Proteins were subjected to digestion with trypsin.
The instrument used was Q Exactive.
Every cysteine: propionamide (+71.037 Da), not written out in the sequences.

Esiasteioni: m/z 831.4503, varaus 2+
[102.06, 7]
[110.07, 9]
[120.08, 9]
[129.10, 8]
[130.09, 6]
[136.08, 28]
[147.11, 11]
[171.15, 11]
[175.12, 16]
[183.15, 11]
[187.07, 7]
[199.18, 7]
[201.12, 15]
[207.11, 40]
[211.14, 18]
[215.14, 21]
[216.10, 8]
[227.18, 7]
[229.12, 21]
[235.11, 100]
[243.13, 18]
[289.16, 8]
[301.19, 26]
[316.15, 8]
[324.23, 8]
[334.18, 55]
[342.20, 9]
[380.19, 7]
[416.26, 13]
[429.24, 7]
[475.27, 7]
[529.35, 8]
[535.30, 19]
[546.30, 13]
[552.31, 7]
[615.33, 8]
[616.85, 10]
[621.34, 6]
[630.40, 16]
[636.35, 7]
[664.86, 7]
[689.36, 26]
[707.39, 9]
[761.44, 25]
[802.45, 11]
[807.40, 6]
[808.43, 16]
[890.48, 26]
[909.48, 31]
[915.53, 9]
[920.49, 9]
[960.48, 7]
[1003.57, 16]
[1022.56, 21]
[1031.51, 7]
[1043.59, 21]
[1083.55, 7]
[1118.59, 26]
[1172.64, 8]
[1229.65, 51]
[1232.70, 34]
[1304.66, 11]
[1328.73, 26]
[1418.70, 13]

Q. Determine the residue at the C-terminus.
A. Lysine [K].

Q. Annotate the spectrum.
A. 147.11: y1 +K, 552.31: y4 +ELY, 689.36: y5 +H, 802.45: y6 +I, 915.53: y7 +L, 1043.59: y9 +GA, 1172.64: y10 +E, 1229.65: y11 +G, 615.33: y11(2+), 1328.73: y12 +V, 664.86: y12(2+), 235.11: b2 +AY, 334.18: b3 +V, 129.10: y1-H2O, 130.09: y1-NH3, 207.11: a2, 187.07: int(GE), 199.18: int(LI-CO), 227.18: int(LI), 380.19: int(IHE), 102.06: imm(E), 110.07: imm(H), 136.08: imm(Y)

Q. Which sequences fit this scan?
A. AYVVGEGALIHELYK, 0.99
Likely interfering peptide: LENGEDLEMTIQLR (2+, m/z 830.92): 175.12: y1, 243.13: b2, 416.26: y3, 529.35: y4, 630.40: y5, 761.44: y6, 890.48: y7, 1003.57: y8, 1118.59: y9, 1304.66: y11, 1418.70: y12